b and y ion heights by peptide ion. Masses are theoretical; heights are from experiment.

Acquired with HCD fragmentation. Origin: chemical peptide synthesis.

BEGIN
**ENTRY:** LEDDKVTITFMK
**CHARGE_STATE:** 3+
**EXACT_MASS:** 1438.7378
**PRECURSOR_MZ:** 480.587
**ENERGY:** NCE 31
147.113/589 <y_1>
243.134/390 <b_2>
278.153/440 <y_2>
358.161/70 <b_3>
401.203/30 <b_7^2>
425.222/300 <y_3>
473.188/70 <b_4>
484.286/130 <y_8^2>
508.269/40 <b_9^2>
526.269/679 <y_4>
541.799/390 <y_9^2>
599.313/739 <y_10^2>
601.283/50 <b_5>
639.353/330 <y_5>
647.323/130 <b_11^2>
663.834/919 <y_11^2>
700.351/80 <b_6>
740.401/999 <y_6>
801.399/120 <b_7>
839.470/619 <y_7>
914.483/30 <b_8>
967.565/80 <y_8>
END

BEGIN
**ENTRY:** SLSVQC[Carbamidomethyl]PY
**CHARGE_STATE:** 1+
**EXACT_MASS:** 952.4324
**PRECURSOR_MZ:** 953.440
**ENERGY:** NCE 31
182.081/130 <y_1>
201.123/230 <b_2>
279.134/999 <y_2>
288.155/330 <b_3>
387.224/140 <b_4>
439.165/839 <y_3>
515.282/210 <b_5>
567.223/80 <y_4>
675.313/170 <b_6>
END

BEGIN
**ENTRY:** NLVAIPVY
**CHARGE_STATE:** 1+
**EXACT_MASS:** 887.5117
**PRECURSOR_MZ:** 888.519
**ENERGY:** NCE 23
228.134/60 <b_2>
327.203/160 <b_3>
378.202/579 <y_3>
398.240/999 <b_4>
491.286/90 <y_4>
511.324/859 <b_5>
608.377/20 <b_6>
707.445/30 <b_7>
END

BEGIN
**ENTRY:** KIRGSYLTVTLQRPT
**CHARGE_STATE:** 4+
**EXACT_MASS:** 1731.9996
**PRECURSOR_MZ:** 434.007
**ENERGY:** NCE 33
120.066/40 <y_1>
217.118/120 <y_2>
251.143/20 <y_4^2>
307.685/60 <y_5^2>
353.206/110 <b_6^2>
358.208/20 <y_6^2>
373.219/180 <y_3>
409.748/250 <b_7^2>
460.272/460 <b_8^2>
501.278/999 <y_4>
509.806/140 <b_9^2>
560.330/30 <b_10^2>
614.362/370 <y_5>
705.404/50 <b_6>
715.410/200 <y_6>
818.488/70 <b_7>
919.536/60 <b_8>
END

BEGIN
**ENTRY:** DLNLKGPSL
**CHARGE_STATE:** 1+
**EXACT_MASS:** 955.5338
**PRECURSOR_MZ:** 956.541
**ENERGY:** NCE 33
219.134/10 <y_2>
229.118/220 <b_2>
316.187/60 <y_3>
343.161/999 <b_3>
373.208/70 <y_4>
456.245/240 <b_4>
501.303/360 <y_5>
584.340/40 <b_5>
614.387/90 <y_6>
641.362/250 <b_6>
728.430/30 <y_7>
738.414/10 <b_7>
825.446/20 <b_8>
841.514/20 <y_8>
END

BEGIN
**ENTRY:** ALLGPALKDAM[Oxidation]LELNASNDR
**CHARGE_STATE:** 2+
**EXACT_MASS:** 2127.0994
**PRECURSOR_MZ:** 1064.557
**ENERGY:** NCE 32
175.119/549 <y_1>
185.128/480 <b_2>
452.287/150 <b_5>
491.221/320 <y_4>
523.324/689 <b_6>
562.258/350 <y_5>
636.408/120 <b_7>
676.301/490 <y_6>
746.857/130 <y_13^2>
789.385/370 <y_7>
803.399/180 <y_14^2>
879.530/300 <b_9>
887.444/909 <y_16^2>
915.954/999 <y_17^2>
918.428/509 <y_8>
972.496/440 <y_18^2>
1029.038/110 <y_19^2>
1031.512/350 <y_9>
1249.584/370 <y_11>
1364.611/699 <y_12>
1492.706/140 <y_13>
END

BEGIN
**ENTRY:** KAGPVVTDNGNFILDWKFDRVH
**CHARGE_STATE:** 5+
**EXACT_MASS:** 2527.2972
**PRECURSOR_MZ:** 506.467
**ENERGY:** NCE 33
156.077/999 <y_1>
200.139/40 <b_2>
255.145/60 <y_2>
257.161/90 <b_3>
276.679/20 <b_6^2>
327.203/20 <b_7^2>
354.214/130 <b_4>
401.222/80 <y_6^2>
405.880/20 <y_9^3>
411.246/80 <y_3>
441.738/10 <b_9^2>
453.282/689 <b_5>
470.248/10 <b_10^2>
494.262/280 <y_7^2>
526.273/70 <y_4>
527.270/30 <b_11^2>
551.775/130 <y_8^2>
552.350/180 <b_6>
608.317/410 <y_9^2>
653.398/10 <b_7>
664.859/150 <y_10^2>
673.342/250 <y_5>
738.393/100 <y_11^2>
795.415/40 <y_12^2>
801.437/110 <y_6>
823.926/60 <y_13^2>
880.947/40 <y_14^2>
987.516/60 <y_7>
1102.543/40 <y_8>
1215.627/40 <y_9>
END

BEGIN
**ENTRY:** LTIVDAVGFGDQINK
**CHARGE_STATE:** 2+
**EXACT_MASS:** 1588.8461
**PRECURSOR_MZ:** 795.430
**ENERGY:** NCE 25
147.113/30 <y_1>
215.139/150 <b_2>
261.156/130 <y_2>
328.223/120 <b_3>
374.240/50 <y_3>
427.292/80 <b_4>
502.298/50 <y_4>
542.318/70 <b_5>
613.356/120 <b_6>
617.325/40 <y_5>
631.822/20 <y_12^2>
674.347/220 <y_6>
688.364/40 <y_13^2>
712.424/80 <b_7>
769.445/30 <b_8>
821.415/190 <y_7>
878.437/999 <y_8>
916.514/20 <b_9>
977.505/360 <y_9>
1048.542/220 <y_10>
1163.569/559 <y_11>
1216.621/20 <b_12>
1262.638/300 <y_12>
1329.705/20 <b_13>
1375.722/90 <y_13>
END

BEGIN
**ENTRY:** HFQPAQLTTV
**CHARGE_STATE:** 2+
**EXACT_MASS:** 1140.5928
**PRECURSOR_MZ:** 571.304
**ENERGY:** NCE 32
110.071/150 <imm(H)>
118.086/100 <y_1>
219.134/659 <y_2>
285.135/320 <b_2>
291.145/260 <b_5^2>
320.182/50 <y_3>
355.174/210 <b_6^2>
411.716/70 <b_7^2>
413.193/619 <b_3>
462.240/90 <b_8^2>
510.246/10 <b_4>
581.283/529 <b_5>
709.342/999 <b_6>
729.414/20 <y_7>
822.426/480 <b_7>
923.473/140 <b_8>
1024.521/20 <b_9>
END